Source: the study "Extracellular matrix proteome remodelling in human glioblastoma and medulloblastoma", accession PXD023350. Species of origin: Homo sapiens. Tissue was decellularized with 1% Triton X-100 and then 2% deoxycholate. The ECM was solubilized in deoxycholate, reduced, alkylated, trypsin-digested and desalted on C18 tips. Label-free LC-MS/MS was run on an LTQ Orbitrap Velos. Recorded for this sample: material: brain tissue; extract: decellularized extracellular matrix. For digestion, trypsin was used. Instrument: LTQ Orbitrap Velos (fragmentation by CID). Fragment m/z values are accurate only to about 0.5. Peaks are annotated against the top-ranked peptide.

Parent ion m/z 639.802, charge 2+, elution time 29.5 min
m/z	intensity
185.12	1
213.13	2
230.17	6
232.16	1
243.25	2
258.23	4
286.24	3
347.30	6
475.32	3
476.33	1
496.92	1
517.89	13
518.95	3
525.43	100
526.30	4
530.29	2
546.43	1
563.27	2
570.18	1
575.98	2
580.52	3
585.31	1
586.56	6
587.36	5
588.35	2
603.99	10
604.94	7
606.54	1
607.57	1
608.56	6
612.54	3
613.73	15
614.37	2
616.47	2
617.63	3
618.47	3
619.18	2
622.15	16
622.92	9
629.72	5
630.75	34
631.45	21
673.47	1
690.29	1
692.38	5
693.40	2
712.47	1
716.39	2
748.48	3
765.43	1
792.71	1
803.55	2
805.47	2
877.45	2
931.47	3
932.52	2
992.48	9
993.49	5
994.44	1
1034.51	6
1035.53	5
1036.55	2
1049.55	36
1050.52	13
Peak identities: y6 = 692.38, y7 +I = 805.47, y9 +PF = 1049.55, y9(2+) = 525.43, b2 +(cam)-AT = 230.17, prec-H2O(2+) = 630.75, y6+i = 693.40, y9+i = 1050.52
Peptide: (cam)-ATPFIEC(cam)NGGR [0.70]
Neutral mass: 1277.589 Da